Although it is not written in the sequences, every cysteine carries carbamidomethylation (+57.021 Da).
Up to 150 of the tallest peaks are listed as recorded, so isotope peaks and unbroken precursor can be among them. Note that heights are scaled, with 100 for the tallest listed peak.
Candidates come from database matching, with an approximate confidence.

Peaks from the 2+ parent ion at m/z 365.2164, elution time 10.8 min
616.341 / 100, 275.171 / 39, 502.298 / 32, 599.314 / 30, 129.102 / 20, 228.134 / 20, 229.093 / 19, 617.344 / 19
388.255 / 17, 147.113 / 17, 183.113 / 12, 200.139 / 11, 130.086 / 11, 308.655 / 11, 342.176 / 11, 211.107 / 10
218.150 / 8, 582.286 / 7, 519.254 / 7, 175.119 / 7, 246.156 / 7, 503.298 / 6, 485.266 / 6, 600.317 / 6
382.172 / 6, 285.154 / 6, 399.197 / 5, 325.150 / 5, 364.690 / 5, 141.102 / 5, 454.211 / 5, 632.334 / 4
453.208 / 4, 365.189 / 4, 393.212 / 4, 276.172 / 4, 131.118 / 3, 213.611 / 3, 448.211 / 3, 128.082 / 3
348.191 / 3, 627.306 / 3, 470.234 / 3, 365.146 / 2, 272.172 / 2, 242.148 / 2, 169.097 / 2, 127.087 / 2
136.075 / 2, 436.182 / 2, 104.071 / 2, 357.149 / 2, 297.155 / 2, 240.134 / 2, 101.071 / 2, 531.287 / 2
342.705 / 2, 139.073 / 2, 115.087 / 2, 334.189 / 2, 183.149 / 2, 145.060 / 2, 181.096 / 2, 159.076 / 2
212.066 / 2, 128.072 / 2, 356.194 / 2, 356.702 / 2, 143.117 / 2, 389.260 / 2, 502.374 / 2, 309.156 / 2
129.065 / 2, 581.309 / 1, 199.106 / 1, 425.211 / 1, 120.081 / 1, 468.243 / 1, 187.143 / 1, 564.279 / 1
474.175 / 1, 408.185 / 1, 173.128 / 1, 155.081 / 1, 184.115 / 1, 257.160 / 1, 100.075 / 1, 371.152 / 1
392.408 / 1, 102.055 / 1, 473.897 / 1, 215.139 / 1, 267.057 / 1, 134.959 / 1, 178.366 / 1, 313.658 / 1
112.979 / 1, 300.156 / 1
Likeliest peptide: INNIGAK (prob. 99%)
Modifications: none | Calculated monoisotopic mass: 728.4181 Da | Matched intensity: 69% | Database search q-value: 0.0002 | Source protein: Uncharacterized protein (AXG93_2269s1110, A0A176VIP7) | Residues: 15-21 | Measured neutral mass: 728.418 Da
Assignments:
GA-CO internal: 101.071
GA internal: 129.065
y1-H2O: 129.102
y1-NH3: 130.086
y1: 147.113
a2: 200.139
b2-NH3: 211.107
y2: 218.150
b2: 228.134
NN internal: 229.093
IGA internal: 242.148
y3-H2O: 257.160
y3: 275.171
y3 iso1: 276.172
NIG internal: 285.154
b3-NH3: 325.150
b3: 342.176
NIGA internal: 356.194
precursor-NH3++: 356.702
y4: 388.255
y4 iso1: 389.260
NNIG internal: 399.197
y5-NH3: 485.266
y5: 502.298
y5 iso1: 503.298
y6-NH3: 599.314
y6-NH3 iso1: 600.317
y6: 616.341
y6 iso1: 617.344

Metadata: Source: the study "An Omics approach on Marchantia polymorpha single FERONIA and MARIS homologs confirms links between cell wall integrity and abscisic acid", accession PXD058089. The sample originates from Marchantia polymorpha. Sample details: run type: fraction series; material: thallus with rhizoids; pooled conditions: Tak-1, Tak-2, Mpfer-1, Mpmri-1; extract: strong cation exchange fractionation; fraction: SCX fraction 6. Peptides were produced with trypsin as the protease. Run on Q Exactive Plus, fragmented with HCD.